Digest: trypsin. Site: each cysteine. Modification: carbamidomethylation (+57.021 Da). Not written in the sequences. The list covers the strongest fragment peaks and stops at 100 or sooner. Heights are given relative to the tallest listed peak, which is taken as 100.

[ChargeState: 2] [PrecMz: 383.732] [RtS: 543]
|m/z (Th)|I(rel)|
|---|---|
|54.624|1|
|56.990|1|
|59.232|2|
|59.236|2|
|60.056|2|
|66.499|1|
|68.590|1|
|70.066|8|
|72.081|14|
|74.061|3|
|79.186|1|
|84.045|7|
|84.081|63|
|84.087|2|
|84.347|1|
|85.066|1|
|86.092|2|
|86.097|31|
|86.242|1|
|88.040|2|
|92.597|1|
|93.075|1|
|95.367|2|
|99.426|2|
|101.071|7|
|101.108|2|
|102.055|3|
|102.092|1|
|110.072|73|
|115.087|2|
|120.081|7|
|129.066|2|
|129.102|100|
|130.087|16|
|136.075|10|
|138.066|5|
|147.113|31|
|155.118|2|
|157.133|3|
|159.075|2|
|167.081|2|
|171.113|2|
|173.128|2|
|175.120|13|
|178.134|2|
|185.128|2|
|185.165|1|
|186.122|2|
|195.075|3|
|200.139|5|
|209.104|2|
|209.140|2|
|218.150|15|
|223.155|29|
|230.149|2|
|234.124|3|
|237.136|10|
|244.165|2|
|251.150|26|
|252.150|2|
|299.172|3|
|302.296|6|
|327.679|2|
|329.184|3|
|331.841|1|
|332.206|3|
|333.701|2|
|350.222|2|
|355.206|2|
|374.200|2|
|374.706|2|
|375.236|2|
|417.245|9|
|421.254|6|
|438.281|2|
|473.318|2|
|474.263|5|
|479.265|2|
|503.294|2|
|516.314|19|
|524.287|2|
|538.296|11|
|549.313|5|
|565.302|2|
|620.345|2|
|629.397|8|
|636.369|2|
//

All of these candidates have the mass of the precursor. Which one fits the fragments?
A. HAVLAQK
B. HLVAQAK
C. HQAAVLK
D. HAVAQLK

The answer is B, HLVAQAK.

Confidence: very high, 99%
Peak assignments: 147.11 [y1] | 218.15 [y2] | 417.25 [y4] | 516.31 [y5] | 629.40 [y6] | 251.15 [b2] | 350.22 [b3] | 421.25 [b4] | 549.31 [b5] | 620.35 [b6] | 129.10 [y1-H2O] | 130.09 [y1-NH3] | 200.14 [y2-H2O] | 329.18 [y3-NH3] | 332.21 [b3-H2O] | 223.16 [a2] | 171.11 [VA internal] | 299.17 [VAQ internal] | 72.08 [immonium V] | 84.05 [immonium Q-NH3] | 84.08 [immonium K-NH3] | 86.10 [immonium L/I] | 101.07 [immonium Q] | 101.11 [immonium K] | 110.07 [immonium H]